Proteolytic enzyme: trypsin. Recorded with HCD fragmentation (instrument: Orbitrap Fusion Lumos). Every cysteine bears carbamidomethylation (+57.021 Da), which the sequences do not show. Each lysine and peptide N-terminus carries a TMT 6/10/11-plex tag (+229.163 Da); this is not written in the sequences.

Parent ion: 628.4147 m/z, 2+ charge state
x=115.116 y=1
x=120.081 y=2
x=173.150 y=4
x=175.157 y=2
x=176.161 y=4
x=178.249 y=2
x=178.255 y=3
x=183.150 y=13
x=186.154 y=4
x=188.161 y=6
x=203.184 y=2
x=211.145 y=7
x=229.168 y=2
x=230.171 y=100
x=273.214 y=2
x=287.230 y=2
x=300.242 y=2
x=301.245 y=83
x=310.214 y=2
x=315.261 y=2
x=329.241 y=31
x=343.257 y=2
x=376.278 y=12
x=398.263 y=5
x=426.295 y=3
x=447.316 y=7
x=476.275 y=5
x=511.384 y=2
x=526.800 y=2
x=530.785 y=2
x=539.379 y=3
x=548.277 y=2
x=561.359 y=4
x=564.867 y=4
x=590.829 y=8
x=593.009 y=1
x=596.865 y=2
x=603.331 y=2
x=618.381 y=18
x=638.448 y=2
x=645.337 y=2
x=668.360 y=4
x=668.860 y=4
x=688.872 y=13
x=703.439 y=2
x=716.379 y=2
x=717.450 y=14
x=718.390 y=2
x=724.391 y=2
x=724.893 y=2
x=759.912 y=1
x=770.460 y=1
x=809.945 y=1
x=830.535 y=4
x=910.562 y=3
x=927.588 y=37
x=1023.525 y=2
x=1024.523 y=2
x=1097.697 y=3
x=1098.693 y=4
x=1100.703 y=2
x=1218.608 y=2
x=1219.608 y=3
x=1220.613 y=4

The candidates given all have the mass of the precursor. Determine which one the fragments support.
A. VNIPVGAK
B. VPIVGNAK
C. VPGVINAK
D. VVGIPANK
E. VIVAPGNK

Selected: B, VPIVGNAK. Matched fragment ions of the b and y series: 4 for A, 11 for B, 7 for C, 4 for D and 3 for E.

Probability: 99%
Explained peaks: y1 = 376.278, y2 = 447.316, y3 = 561.359, y4 = 618.381, y5 = 717.450, y6 = 830.535, y7 = 927.588, b1 = 329.241, b2 = 426.295, b3 = 539.379, b4 = 638.448, y7-NH3 = 910.562, a1 = 301.245, a3 = 511.384, int(PI-CO) = 183.150, int(PI) = 211.145, int(PIV) = 310.214, tag ion = 230.171